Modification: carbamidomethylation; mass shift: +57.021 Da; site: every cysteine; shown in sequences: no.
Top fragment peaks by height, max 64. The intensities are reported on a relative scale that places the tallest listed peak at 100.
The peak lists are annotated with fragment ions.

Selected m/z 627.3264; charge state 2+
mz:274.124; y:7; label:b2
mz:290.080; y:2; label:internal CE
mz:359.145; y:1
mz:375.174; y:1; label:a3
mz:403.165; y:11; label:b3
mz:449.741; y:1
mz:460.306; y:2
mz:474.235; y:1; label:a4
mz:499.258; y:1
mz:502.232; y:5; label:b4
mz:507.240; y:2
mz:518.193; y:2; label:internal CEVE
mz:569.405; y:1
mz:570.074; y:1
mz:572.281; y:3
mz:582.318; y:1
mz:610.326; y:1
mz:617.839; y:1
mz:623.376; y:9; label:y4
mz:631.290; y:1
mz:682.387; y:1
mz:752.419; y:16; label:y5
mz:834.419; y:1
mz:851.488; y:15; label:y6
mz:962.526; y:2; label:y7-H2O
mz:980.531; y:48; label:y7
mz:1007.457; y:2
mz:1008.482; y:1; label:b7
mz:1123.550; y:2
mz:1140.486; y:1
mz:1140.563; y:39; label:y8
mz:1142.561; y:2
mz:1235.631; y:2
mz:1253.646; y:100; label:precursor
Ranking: {"ICEVEYK[+86.0368]VK": "90%"}
Explained intensity: 90%; From protein: Deoxynucleoside triphosphate triphosphohydrolase SAMHD1 (Samhd1, Q60710); Species: Mus musculus; Measured neutral mass: 1252.638 Da

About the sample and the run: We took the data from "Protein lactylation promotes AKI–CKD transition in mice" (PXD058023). Species: Mus musculus. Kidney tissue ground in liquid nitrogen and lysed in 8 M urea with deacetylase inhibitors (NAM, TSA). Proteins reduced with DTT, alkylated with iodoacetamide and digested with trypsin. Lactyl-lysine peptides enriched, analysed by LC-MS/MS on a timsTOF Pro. Recorded for this sample: material: kidney. The digestion used trypsin. Data acquired on timsTOF Pro. Fragments with a clear isotope pattern were recalculated as singly charged ions.